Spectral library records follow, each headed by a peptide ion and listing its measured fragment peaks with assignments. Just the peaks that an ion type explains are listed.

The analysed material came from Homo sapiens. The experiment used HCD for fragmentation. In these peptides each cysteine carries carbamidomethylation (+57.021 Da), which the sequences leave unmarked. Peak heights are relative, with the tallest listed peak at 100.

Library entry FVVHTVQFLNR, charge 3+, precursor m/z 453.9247
[110.072, 13] <imm. H>
[120.082, 100] <imm. F>
[175.120, 8] <y1>
[209.140, 2] <int VH-CO>
[219.150, 64] <a2>
[228.135, 1] <int VQ>
[237.135, 39] <int VH>
[239.115, 4] <int HT>
[247.145, 13] <b2>
[272.136, 8] <y2-NH3>
[289.163, 18] <y2>
[320.174, 6] <int VHT-H2O>
[336.205, 1] <int VVH>
[338.182, 9] <int VHT>
[385.219, 1] <y3-NH3>
[402.248, 22] <y3>
[483.276, 4] <b4>
[532.289, 1] <y4-NH3>
[549.317, 48] <y4>
[557.319, 1] <y9++>
[566.317, 7] <b5-H2O>
[584.324, 5] <b5>
[660.350, 9] <y5-NH3>
[665.381, 7] <b6-H2O>
[677.375, 24] <y5>
[683.394, 4] <b6>
[776.448, 7] <y6>
[811.453, 5] <b7>
[859.482, 5] <y7-H2O>
[860.474, 6] <y7-NH3>
[877.493, 22] <y7>
Chance of being right: 99%